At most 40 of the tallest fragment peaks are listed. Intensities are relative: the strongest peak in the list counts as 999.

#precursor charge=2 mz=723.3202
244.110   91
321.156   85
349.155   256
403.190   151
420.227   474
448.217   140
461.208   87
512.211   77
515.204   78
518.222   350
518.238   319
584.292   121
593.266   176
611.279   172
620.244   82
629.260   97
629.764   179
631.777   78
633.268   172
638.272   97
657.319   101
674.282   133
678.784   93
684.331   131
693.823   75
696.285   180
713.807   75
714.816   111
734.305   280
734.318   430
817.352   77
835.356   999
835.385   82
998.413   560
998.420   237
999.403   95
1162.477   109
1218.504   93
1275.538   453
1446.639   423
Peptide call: VAGGYYTTDGFSAH (high)
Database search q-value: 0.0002; Protein: Vitamin B12 receptor (CCNA_01826, A0A0H3C7I0); Residues: 206-219; Taxon: Caulobacter vibrioides; Observed mass: 1444.626 Da; Order not fixed by the main ion series: V1-A2, G4-Y5, F11-H14
Explained peaks: 448.217 [b5] | 461.208 [y4] | 518.238 [y5] | 593.266 [b6-18] | 611.279 [b6] | 629.260 [y12-18(2+)] | 633.268 [y6] | 638.272 [y12(2+)] | 714.816 [p-17(2+)] | 734.305 [y7] | 817.352 [y8-18] | 835.356 [y8] | 998.420 [y9] | 1218.504 [y11] | 1275.538 [y12]

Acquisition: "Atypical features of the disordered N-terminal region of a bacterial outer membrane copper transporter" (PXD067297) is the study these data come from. Sample organism: Caulobacter vibrioides NA1000. Proteins were digested with trypsin. Tandem mass spectra were obtained on timsTOF Pro.